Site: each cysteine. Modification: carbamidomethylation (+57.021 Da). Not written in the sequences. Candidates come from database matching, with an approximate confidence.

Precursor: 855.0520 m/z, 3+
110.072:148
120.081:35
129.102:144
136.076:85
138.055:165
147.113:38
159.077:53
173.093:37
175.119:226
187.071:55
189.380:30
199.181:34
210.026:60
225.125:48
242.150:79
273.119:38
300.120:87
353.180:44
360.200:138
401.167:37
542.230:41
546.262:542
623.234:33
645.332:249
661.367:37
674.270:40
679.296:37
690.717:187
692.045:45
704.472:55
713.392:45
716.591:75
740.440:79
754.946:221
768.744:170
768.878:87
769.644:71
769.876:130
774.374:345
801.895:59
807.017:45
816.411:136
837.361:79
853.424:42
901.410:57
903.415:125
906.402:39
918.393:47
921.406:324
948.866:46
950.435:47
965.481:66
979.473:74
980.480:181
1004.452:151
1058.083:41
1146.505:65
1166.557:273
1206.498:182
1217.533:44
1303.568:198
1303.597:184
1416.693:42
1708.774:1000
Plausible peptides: {"LQGSEATSGSLDNPSDTEEVGEGGAR": 0.90}
Calculated mass: 2562.1318 Da; Cleavages seen: 8 of 25
Ions assigned:
y1	175.119
b2-NH3	225.125
b2	242.150
internal QGS	273.119
internal PSD	300.120
y4	360.200
internal PSDT	401.167
y6	546.262
y7	645.332
y9	903.415
y10	1004.452
y13	1303.568

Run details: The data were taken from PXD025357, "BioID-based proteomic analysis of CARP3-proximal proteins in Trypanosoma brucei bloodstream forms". The sample originates from Trypanosoma brucei. The peptides come from proteins digested with trypsin. The experiment used Q Exactive as its mass spectrometer. The software merged each recognised isotope cluster into one peak at charge 1.